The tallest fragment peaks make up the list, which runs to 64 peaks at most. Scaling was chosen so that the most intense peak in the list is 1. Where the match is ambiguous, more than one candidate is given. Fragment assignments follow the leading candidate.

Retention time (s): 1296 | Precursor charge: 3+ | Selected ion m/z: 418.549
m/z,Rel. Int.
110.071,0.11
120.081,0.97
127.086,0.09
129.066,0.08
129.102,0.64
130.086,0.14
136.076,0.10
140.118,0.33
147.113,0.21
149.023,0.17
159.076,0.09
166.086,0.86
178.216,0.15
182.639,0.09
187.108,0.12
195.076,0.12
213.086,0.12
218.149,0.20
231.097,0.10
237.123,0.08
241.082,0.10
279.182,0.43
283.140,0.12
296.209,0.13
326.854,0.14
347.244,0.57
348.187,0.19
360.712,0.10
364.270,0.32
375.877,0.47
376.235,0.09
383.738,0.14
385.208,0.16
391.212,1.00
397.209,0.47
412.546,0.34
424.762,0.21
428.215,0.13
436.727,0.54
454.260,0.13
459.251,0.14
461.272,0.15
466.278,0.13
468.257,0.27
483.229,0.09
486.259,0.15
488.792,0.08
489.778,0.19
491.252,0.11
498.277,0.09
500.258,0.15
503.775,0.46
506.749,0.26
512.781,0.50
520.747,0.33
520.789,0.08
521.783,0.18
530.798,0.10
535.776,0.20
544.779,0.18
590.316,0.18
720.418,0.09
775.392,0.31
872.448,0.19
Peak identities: y1 +F = 166.086 | y2 +A = 237.123 | y6 = 720.418 | y6 2+ = 360.712 | y7 2+ +K = 424.762 | y8 2+ +M[Oxidation] = 498.277 | b9 2+ = 544.779 | y8-CH4SO 2+ = 466.278 | b2-H2O = 241.082 | b8-H2O 2+ = 500.258 | b9-H2O 2+ = 535.776 | a2 = 231.097 | p-H2O 3+ = 412.546 | imm(F) = 120.081
Shortlist:
1. EEM[Oxidation]KQRKAAF (0.99)
Molecular formula: C53H88N16O17S | Explained intensity: 24% | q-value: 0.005 | Source protein: EF-hand domain-containing protein D2 (EFHD2, Q96C19) | Observed mass: 1252.625 Da

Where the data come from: Species of origin: Homo sapiens. Conditions of this sample: extract: HLA-I bound peptides (immunoprecipitation). Digestion: none; peptides measured without protease treatment. Measured on Orbitrap Fusion Lumos (HCD).